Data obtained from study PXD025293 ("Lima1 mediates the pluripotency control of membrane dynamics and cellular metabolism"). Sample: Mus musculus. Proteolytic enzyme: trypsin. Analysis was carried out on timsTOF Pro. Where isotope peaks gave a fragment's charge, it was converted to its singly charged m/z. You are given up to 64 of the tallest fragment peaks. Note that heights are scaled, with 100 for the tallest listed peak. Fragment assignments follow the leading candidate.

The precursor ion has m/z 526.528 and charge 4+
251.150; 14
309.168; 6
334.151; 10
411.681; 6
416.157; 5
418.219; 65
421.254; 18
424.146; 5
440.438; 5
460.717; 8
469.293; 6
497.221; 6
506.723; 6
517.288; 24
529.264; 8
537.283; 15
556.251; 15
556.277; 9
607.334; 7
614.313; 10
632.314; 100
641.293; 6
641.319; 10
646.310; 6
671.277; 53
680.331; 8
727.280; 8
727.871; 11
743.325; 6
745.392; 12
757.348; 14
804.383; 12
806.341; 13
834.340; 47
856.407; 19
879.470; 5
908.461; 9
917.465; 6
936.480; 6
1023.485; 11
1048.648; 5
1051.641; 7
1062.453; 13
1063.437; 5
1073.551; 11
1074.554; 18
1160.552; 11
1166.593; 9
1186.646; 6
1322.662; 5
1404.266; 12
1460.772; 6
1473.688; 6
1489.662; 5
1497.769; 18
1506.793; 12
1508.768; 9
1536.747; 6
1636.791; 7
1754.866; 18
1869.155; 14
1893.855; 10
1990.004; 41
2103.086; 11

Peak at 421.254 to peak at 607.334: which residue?
gap=186.080; residue=tryptophan (W); residue mass=186.079

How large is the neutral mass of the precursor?
Taking the proton mass 1.00728 off the m/z and then multiplying by 4 gives 2102.083 Da.

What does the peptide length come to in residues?
The peptide has 17 residues.

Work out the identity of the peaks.
  879.47 y7+
  1073.55 y9+
  537.28 y9++
  1990.00 y16+
  251.15 b2+
  421.25 b4+
  607.33 b5+
  917.47 b7+
  727.87 b12-H2O++
  1754.87 b14-H2O+
  2103.09 p+

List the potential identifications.
LHVAWFYIHGTFYHLAK (confident)

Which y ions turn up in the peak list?
y7, y9 and y16.

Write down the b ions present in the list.
b2, b4, b5 and b7.

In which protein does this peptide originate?
Peroxisome biogenesis factor 10 (Pex10, B1AUE5), residues 175 to 191.